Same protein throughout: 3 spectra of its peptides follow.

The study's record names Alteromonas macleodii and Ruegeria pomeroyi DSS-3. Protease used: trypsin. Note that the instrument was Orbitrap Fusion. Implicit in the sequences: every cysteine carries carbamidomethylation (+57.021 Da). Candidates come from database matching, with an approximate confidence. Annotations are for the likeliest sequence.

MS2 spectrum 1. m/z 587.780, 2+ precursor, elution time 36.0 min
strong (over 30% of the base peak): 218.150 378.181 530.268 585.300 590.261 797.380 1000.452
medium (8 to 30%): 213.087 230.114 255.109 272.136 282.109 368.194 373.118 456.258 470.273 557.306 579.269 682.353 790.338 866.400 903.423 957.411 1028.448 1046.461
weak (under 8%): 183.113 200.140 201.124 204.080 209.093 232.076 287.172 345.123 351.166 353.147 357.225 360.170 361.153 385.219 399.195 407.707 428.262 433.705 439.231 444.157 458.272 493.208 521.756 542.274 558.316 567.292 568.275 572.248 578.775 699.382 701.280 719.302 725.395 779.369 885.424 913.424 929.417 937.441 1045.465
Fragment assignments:
mz,ion
218.150,y2
378.181,y3
493.208,y4
590.261,y5
719.302,y6
790.338,y7
903.423,y8
530.268,y9++
272.136,b2
385.219,b3
456.258,b4
585.300,b5
682.353,b6
797.380,b7
399.195,b7++
957.411,b8
1028.448,b9
200.140,y2-H2O
201.124,y2-NH3
360.170,y3-H2O
361.153,y3-NH3
572.248,y5-H2O
521.756,y9-NH3++
255.109,b2-NH3
368.194,b3-NH3
439.231,b4-NH3
567.292,b5-H2O
568.275,b5-NH3
779.369,b7-H2O
357.225,a3
428.262,a4
557.306,a5
929.417,a8
1000.452,a9
578.775,parent-H2O++
579.269,parent-NH3++
204.080,int CA-CO
213.087,int PD
232.076,int CA
373.118,int PDC
444.157,int PDCA
470.273,int RLAE
Best hit: DRLAEPDCAK
ID confidence: near certain, 99%
Other contenders: none

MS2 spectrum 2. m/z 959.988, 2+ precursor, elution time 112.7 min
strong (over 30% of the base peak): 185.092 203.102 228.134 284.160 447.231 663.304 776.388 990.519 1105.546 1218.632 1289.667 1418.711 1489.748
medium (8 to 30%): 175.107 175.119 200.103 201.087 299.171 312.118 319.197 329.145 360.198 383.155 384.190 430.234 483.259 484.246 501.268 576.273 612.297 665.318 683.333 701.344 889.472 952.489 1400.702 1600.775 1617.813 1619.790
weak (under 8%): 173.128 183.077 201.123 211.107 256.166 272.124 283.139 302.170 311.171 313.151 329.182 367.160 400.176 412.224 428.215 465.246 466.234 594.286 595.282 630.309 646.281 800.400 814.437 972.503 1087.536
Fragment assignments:
mz,ion
175.119,y1
360.198,y3
447.231,y4
576.273,y5
663.304,y6
776.388,y7
889.472,y8
990.519,y9
1105.546,y10
1218.632,y11
1289.667,y12
1418.711,y13
1489.748,y14
1617.813,y15
203.102,b2
302.170,b3
501.268,b5
630.309,b6
701.344,b7
814.437,b8
646.281,y6-NH3
972.503,y9-H2O
1087.536,y10-H2O
1400.702,y13-H2O
1600.775,y15-NH3
800.400,y15-H2O++
185.092,b2-H2O
284.160,b3-H2O
483.259,b5-H2O
612.297,b6-H2O
683.333,b7-H2O
175.107,a2
173.128,int TV-CO
183.077,int AE-H2O
200.103,int QA
201.087,int AE
201.123,int TV
228.134,int VQ
272.124,int AEA
299.171,int VQA
311.171,int TVQ-H2O
329.145,int QAE
329.182,int TVQ
428.215,int VQAE
Best hit: TTVQAEALDTLLSESGQR
ID confidence: near certain, 99%
Other contenders: none

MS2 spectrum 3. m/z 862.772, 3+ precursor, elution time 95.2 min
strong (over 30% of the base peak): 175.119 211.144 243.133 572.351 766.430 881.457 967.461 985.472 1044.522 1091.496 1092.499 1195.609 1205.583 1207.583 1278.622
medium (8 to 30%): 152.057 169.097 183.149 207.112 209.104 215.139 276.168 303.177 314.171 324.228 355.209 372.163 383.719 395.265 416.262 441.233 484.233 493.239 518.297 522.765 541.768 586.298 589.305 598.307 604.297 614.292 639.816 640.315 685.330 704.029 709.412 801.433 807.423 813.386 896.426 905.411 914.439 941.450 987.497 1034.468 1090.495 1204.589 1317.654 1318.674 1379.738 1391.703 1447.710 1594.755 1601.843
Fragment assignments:
mz,ion
175.119,y1
303.177,y2
416.262,y3
572.351,y5
709.412,y6
355.209,y6++
766.430,y7
383.719,y7++
881.457,y8
441.233,y8++
1044.522,y9
522.765,y9++
1207.583,y10
604.297,y10++
1278.622,y11
639.816,y11++
1391.703,y12
1601.843,y14
801.433,y14++
243.133,b2
314.171,b3
614.292,b5
685.330,b6
813.386,b7
914.439,b8
985.472,b9
493.239,b9++
541.768,b10++
1195.609,b11
598.307,b11++
1379.738,b13
896.426,b8-H2O
967.461,b9-H2O
484.233,b9-H2O++
589.305,b11-H2O++
215.139,a2
586.298,a5
169.097,int AP
183.149,int PL-CO
209.104,int HA
211.144,int PL
324.228,int PLI
395.265,int APLI
640.315,y11++ iso1
Best hit: LEAYHAQTAPLIAYYDGHGVLQR
ID confidence: near certain, 99%
Other contenders: none

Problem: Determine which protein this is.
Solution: Adenylate kinase (adk-2, Q5LSF6, Ruegeria pomeroyi).

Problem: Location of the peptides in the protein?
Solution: DRLAEPDCAK (79-88), TTVQAEALDTLLSESGQR (98-115), LEAYHAQTAPLIAYYDGHGVLQR (182-204).

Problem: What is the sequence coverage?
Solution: The peptides include 51 of the 227 residues of the protein (22%).